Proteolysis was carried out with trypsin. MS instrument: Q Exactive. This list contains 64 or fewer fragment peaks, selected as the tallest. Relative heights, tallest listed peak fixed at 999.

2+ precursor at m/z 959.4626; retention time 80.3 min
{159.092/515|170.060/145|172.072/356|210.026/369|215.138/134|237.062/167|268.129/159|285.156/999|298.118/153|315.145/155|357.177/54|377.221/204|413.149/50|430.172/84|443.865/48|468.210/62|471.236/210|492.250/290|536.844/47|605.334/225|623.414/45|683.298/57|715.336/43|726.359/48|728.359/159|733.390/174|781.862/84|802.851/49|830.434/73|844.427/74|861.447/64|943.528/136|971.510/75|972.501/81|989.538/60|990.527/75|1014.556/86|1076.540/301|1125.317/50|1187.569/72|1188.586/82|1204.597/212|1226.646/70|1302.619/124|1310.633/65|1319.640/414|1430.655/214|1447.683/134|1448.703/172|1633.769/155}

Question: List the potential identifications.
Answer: NGLWQDQSQQQLDMVK (confident, 99%)

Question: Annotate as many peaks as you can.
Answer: 159.092: Imm-W, 172.072: b2, 268.129: b3-NH3, 285.156: b3, 315.145: int WQ, 357.177: int QLD, 377.221: y3, 430.172: int WQD, 471.236: b4, 492.250: y4, 605.334: y5, 715.336: y12-H2O 2+, 733.390: y6, 844.427: y7-NH3, 861.447: y7, 1076.540: y9, 1187.569: y10-NH3, 1204.597: y10, 1430.655: y12-NH3, 1447.683: y12, 1633.769: y13

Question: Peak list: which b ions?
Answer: b2, b3 and b4.

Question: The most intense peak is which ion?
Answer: The annotation at m/z 285.156 is b3, which stands for the first 3 residues (NGL), charge 1+.